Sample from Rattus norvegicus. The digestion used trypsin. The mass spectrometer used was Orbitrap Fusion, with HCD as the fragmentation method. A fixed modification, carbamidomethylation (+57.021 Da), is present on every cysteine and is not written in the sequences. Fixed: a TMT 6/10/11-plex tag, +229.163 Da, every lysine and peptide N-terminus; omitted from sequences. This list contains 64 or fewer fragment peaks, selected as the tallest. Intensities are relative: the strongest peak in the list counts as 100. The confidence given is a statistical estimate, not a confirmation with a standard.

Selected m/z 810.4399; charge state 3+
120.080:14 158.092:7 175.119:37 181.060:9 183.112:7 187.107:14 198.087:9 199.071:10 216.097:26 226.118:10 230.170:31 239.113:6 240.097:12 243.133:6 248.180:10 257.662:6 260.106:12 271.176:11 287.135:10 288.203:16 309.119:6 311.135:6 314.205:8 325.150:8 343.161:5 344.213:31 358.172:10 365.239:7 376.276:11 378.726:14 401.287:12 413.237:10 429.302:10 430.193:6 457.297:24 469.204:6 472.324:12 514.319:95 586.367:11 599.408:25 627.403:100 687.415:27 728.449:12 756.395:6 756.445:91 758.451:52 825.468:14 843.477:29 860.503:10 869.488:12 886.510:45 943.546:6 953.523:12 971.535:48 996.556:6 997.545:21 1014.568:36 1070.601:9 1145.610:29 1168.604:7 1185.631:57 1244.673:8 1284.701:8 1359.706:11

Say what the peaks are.
y1: 175.119
y2: 288.203
y3: 401.287
y4: 472.324
y5: 586.367
y6: 687.415
y7: 758.451
y8: 886.510
y9: 1014.568
y10: 1145.610
y11: 1244.673
y12: 1359.706
b1: 344.213
b2: 457.297
b3: 514.319
b4: 627.403
b5: 756.445
b6: 843.477
b7: 971.535
b8: 1070.601
b9: 1185.631
b10: 1284.701
y1-NH3: 158.092
y2-NH3: 271.176
y8-NH3: 869.488
y9-H2O: 996.556
y9-NH3: 997.545
b6-H2O: 825.468
b7-H2O: 953.523
b9-NH3: 1168.604
a2: 429.302
a4: 599.408
a5: 728.449
a7: 943.546
SQ-H2O internal: 198.087
SQ internal: 216.097
IE internal: 243.133
MQ internal: 260.106
ATN internal: 287.135
QVD internal: 343.161
ATNA internal: 358.172
LGIE internal: 413.237
SQVD internal: 430.193
whole tag: 230.170

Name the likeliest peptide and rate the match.
NLGIESQVDVMQQATNAILR - very strong

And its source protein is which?
Probable ATP-dependent RNA helicase DDX46 (Ddx46, Q62780), residues 864 to 883.

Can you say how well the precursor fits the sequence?
The m/z should be 810.4388 in theory, so the error is +1.3 ppm.